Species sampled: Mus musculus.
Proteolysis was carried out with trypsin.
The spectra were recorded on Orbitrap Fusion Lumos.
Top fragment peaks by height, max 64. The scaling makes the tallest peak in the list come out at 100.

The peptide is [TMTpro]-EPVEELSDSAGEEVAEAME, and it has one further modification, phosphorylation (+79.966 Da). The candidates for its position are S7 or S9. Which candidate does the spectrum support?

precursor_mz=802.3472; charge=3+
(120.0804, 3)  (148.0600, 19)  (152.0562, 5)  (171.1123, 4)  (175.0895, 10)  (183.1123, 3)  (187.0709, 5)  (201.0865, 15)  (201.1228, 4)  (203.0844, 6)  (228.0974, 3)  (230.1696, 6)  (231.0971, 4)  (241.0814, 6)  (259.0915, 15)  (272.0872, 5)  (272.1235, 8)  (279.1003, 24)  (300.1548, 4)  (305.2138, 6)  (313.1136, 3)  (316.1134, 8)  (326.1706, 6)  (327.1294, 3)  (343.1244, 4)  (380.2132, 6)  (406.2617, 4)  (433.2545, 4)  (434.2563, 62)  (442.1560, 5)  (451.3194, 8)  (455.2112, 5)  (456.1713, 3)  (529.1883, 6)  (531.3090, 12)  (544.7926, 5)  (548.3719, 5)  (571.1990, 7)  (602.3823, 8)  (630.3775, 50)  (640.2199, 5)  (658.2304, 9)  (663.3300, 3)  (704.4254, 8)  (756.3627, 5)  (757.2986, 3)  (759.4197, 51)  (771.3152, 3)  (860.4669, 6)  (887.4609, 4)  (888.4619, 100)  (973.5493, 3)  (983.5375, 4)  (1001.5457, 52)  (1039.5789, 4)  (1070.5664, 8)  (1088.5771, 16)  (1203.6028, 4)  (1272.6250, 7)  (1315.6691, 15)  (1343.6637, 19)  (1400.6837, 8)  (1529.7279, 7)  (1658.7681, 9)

Fits S9, not S7: b7 at 1088.5771 and b8 at 1203.6028. Site assignment: S9 ([TMTpro]-EPVEELSDS[Phospho]AGEEVAEAME).

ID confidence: 99%
Peak identities: 888.4619 is b5, 434.2563 is b1, 1001.5457 is b6, 759.4197 is b4, 630.3775 is b3, 279.1003 is y2, 1343.6637 is b10-H3PO4, 148.0600 is y1, 1088.5771 is b7, 259.0915 is internal EE, 201.0865 is internal AE, 531.3090 is b2, 175.0895 is internal AM-CO, 1658.7681 is b13-H3PO4, 1070.5664 is b7-H2O, 1400.6837 is b11-H3PO4, 602.3823 is a3, 272.1235 is internal AEA, 316.1134 is internal GEE, 1272.6250 is b9-H3PO4, 1529.7279 is b12-H3PO4, 203.0844 is internal AM, 241.0814 is internal EE-H2O, 305.2138 is cleaved tag, 860.4669 is a5, 326.1706 is internal PVE, 187.0709 is internal GE, 455.2112 is internal PVEE, 983.5375 is b6-H2O, 1203.6028 is b8, 201.1228 is internal LS, 406.2617 is a1, 231.0971 is internal EE-CO, 300.1548 is internal EVA, 171.1123 is internal VA, 183.1123 is internal LS-H2O, 973.5493 is a6